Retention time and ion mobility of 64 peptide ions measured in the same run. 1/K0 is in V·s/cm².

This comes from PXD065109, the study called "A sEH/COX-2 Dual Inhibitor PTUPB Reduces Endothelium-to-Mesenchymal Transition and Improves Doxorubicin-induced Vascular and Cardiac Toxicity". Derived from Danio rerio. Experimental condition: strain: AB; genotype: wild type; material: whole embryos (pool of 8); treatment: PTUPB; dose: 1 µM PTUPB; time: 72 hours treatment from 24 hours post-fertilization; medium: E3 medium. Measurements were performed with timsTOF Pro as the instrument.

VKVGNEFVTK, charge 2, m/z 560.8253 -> 1/K0 0.858, RT 26.1 min
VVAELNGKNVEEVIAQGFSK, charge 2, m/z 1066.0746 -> 1/K0 1.282, RT 67.8 min
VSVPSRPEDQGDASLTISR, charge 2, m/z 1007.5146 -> 1/K0 1.103, RT 59.7 min
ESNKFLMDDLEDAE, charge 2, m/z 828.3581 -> 1/K0 1.015, RT 58.7 min
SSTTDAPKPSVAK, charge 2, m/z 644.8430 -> 1/K0 0.934, RT 19.6 min
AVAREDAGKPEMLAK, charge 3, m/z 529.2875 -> 1/K0 0.843, RT 23.4 min
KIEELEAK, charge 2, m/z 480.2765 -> 1/K0 0.805, RT 21.5 min
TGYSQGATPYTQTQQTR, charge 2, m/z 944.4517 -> 1/K0 1.061, RT 24.7 min
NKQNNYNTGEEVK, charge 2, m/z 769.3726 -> 1/K0 0.961, RT 18.2 min
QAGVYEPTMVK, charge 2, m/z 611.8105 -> 1/K0 0.911, RT 49.5 min
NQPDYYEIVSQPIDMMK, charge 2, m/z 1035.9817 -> 1/K0 1.136, RT 66.2 min
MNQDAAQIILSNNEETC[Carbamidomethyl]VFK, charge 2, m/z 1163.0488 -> 1/K0 1.219, RT 61.3 min
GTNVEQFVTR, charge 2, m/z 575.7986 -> 1/K0 0.850, RT 51.4 min
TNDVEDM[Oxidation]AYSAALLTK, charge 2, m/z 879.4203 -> 1/K0 1.079, RT 54.6 min
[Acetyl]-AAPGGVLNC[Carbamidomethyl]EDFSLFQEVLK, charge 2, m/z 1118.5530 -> 1/K0 1.250, RT 67.2 min
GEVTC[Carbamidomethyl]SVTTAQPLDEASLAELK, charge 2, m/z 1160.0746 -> 1/K0 1.217, RT 58.1 min
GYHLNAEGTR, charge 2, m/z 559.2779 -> 1/K0 0.865, RT 21.6 min
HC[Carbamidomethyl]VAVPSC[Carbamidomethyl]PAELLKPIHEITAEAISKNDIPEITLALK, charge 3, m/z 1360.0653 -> 1/K0 1.275, RT 69.5 min
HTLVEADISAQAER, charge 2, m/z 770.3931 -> 1/K0 0.994, RT 62.2 min
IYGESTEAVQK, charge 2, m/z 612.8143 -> 1/K0 0.888, RT 23.3 min
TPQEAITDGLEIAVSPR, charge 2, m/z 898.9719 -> 1/K0 1.187, RT 63.0 min
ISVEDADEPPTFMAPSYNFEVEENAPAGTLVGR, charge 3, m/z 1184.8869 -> 1/K0 1.056, RT 66.3 min
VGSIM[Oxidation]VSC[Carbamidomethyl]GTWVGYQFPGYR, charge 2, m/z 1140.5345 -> 1/K0 1.199, RT 66.4 min
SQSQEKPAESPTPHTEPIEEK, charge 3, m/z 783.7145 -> 1/K0 0.946, RT 22.7 min
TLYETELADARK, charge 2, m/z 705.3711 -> 1/K0 0.975, RT 62.9 min
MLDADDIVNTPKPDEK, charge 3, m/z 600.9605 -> 1/K0 0.860, RT 62.7 min
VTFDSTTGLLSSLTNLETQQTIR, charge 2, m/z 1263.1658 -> 1/K0 1.297, RT 67.5 min
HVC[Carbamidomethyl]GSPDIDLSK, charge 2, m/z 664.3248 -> 1/K0 0.921, RT 27.3 min
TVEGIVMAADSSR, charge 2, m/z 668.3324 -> 1/K0 0.929, RT 56.1 min
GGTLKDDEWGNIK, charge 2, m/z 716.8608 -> 1/K0 0.972, RT 63.0 min
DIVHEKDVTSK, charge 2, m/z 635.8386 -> 1/K0 0.897, RT 20.7 min
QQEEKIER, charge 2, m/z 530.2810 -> 1/K0 0.821, RT 15.9 min
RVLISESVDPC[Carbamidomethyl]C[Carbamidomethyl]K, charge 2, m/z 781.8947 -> 1/K0 1.017, RT 64.4 min
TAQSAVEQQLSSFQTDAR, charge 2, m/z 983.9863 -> 1/K0 1.119, RT 54.8 min
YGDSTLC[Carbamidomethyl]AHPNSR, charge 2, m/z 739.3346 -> 1/K0 0.992, RT 21.7 min
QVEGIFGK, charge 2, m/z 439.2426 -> 1/K0 0.754, RT 31.1 min
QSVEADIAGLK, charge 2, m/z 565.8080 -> 1/K0 0.855, RT 54.5 min
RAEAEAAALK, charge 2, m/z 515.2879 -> 1/K0 0.823, RT 19.6 min
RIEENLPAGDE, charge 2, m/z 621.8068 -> 1/K0 0.865, RT 26.7 min
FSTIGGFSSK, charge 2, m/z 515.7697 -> 1/K0 0.829, RT 33.7 min
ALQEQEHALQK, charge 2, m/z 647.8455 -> 1/K0 0.927, RT 21.4 min
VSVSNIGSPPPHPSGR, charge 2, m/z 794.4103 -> 1/K0 1.011, RT 58.0 min
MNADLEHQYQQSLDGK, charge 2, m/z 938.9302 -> 1/K0 1.104, RT 58.2 min
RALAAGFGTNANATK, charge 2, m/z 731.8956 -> 1/K0 0.975, RT 26.3 min
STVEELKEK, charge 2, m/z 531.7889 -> 1/K0 0.842, RT 20.3 min
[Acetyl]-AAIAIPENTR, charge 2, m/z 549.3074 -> 1/K0 0.865, RT 40.4 min
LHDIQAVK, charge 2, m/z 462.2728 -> 1/K0 0.787, RT 21.8 min
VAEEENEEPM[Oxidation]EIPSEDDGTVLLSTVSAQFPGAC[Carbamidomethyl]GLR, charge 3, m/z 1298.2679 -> 1/K0 1.128, RT 66.2 min
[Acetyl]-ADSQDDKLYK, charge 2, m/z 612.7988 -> 1/K0 0.942, RT 23.9 min
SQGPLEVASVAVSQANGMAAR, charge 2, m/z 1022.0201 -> 1/K0 1.143, RT 61.7 min
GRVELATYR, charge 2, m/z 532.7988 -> 1/K0 0.845, RT 63.8 min
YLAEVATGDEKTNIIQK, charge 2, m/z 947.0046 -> 1/K0 1.156, RT 62.9 min
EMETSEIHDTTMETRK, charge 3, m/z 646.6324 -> 1/K0 0.856, RT 24.5 min
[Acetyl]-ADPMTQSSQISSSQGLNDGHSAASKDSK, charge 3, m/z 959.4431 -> 1/K0 1.010, RT 55.9 min
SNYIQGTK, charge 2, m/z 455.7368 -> 1/K0 0.791, RT 19.9 min
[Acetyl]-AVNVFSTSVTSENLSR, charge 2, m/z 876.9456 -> 1/K0 1.124, RT 51.6 min
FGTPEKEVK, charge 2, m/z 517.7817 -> 1/K0 0.838, RT 21.0 min
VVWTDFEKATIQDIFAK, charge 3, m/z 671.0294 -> 1/K0 0.817, RT 68.3 min
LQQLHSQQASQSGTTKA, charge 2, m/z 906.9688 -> 1/K0 1.089, RT 20.0 min
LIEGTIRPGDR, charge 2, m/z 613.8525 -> 1/K0 0.909, RT 26.3 min
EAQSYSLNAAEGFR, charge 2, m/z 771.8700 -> 1/K0 0.993, RT 52.9 min
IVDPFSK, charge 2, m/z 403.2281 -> 1/K0 0.725, RT 34.4 min
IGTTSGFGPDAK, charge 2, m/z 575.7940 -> 1/K0 0.871, RT 27.2 min
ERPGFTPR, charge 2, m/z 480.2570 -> 1/K0 0.791, RT 21.2 min